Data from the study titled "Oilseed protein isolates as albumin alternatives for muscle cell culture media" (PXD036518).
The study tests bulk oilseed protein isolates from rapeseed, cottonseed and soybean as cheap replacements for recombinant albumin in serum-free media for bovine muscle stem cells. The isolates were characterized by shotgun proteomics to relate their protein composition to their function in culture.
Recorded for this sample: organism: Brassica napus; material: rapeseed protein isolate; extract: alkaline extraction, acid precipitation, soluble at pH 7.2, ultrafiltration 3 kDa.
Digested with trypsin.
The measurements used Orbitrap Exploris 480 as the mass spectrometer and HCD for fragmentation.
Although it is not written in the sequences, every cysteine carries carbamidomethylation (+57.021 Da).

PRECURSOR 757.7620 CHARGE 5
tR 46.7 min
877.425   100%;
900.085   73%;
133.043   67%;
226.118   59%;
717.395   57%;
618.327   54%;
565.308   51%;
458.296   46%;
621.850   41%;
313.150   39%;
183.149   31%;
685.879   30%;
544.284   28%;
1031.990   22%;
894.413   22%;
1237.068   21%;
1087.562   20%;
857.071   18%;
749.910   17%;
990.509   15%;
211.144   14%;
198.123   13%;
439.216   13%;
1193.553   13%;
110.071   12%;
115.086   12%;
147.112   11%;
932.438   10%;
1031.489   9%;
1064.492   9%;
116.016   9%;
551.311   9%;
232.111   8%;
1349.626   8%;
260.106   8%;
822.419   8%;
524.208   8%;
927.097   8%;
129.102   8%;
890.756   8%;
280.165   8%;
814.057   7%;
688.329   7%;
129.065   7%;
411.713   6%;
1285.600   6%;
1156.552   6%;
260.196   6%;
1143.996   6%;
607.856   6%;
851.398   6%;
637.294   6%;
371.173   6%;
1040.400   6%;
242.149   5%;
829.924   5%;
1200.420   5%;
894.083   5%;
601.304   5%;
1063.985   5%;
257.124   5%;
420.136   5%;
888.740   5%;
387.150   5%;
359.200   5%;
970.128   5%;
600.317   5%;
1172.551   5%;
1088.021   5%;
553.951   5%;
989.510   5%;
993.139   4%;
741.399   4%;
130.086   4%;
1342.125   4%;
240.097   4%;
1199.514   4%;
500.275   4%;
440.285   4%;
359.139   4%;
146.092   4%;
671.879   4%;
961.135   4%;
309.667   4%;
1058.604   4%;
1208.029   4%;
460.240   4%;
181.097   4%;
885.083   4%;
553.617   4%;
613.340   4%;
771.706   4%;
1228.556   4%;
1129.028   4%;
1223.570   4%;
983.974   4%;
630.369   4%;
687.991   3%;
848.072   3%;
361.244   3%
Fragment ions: y1 at 147.112; y2 at 260.196; y3 at 361.244; y4 at 458.296; y5 at 618.327; y5^2 at 309.667; y6 at 717.395; y6^2 at 359.200; y7 at 877.425; y7^2 at 439.216; y8 at 990.509; y9 at 1087.562; y9^2 at 544.284; y16^2 at 983.974; y17^2 at 1063.985; y18^2 at 1143.996; y19^2 at 1208.029; b2 at 226.118; b3 at 313.150; b7 at 822.419; b7^2 at 411.713; b8^2 at 460.240; b10^2 at 565.308; b11^2 at 621.850; b12^2 at 685.879; b13^2 at 749.910; b14^2 at 829.924; b17^2 at 1031.489; b18^2 at 1088.021; b19^2 at 1156.552; b20^3 at 814.057; b21^3 at 857.071; b22^2 at 1349.626; b22^3 at 900.085; b23^3 at 932.438; b24^3 at 970.128; y1-H2O at 129.102; y1-NH3 at 130.086; y4-H2O at 440.285; y5-H2O at 600.317; y5-NH3 at 601.304; y19-NH3^2 at 1199.514; b11-NH3^2 at 613.340; b13-NH3^2 at 741.399; a2 at 198.123; int. PL-CO at 183.149; int. PL at 211.144; int. CV-CO at 232.111; int. LQ at 242.149; int. QQ at 257.124; int. CV at 260.106; int. CPT at 359.139; int. PLC at 371.173; int. QEE at 387.150; int. CVC at 420.136; int. HQEE at 524.208; Imm-H at 110.071; Imm-C(cam) at 133.043; y17^2 13C at 1064.492
Leading candidate: PQSPQQRPPLLQQCCNELHQEEPLCVCPTLK
Estimated confidence: 99%
Mods: only the fixed ones; Formula: C159H258N48O51S4; Calculated monoisotopic mass: 3783.7953 Da; Mass error: -5.7 ppm; Neutral mass: 3783.774 Da; Residues the ladder does not order: P1-Q2, P4-R7, P9-L10, N16-E17